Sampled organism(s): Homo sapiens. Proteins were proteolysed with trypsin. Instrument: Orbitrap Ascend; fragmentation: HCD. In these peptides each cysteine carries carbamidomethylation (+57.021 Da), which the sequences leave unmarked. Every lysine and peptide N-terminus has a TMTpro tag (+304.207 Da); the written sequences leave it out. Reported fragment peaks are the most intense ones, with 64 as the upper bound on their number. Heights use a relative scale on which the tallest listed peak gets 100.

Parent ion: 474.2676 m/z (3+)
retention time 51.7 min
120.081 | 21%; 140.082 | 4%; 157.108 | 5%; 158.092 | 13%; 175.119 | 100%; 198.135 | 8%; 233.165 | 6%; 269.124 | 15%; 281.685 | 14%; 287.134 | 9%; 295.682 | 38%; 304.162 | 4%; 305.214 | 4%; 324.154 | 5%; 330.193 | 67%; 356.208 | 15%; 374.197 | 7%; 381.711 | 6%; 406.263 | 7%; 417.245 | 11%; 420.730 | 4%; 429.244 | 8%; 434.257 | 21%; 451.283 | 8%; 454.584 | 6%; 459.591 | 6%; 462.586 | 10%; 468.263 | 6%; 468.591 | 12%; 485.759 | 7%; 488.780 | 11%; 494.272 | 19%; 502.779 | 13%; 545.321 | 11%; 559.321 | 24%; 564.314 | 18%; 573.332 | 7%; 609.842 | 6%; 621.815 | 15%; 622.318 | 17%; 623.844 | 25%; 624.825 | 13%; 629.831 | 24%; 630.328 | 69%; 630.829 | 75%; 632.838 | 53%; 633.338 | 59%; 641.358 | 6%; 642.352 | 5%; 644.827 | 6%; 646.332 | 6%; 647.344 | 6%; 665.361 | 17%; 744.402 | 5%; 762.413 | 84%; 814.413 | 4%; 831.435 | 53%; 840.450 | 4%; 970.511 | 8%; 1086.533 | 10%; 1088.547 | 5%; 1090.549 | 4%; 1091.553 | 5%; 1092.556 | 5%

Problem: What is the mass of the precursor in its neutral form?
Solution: Mass (neutral) 1419.781 Da, computed as (m/z − 1.00728) × 3.

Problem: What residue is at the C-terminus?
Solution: Arginine (R)

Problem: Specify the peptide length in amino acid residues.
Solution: 9 amino acid residues.

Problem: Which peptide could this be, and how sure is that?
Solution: ERS[Dehydrated]PTFLER
How sure: 90%

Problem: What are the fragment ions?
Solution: {"F immonium": 120.08, "y1-H2O": 157.11, "y1-NH3": 158.09, "y1": 175.12, "y2-NH3": 287.13, "b2++": 295.68, "y2": 304.16, "tag ion": 305.21, "b3++": 330.19, "y6++": 381.71, "a1": 406.26, "y3": 417.25, "b5-NH3++": 420.73, "b5++": 429.24, "b1": 434.26, "precursor-H2O+++": 468.26, "precursor-NH3+++": 468.59, "y8-NH3++": 485.76, "y8++": 494.27, "b6++": 502.78, "b7++": 559.32, "y4": 564.31, "b2-NH3": 573.33, "b8++": 623.84, "b3-NH3": 642.35, "y5-H2O": 647.34, "y5": 665.36, "y6-H2O": 744.40, "y6": 762.41, "y7-NH3": 814.41, "y7": 831.44, "b5-NH3": 840.45, "y8-NH3": 970.51}

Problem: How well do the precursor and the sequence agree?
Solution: Computed m/z 474.2671, giving +1.0 ppm error.

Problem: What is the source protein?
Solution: Electrogenic sodium bicarbonate cotransporter 1 (SLC4A4, Q9Y6R1), residues 1067 to 1075.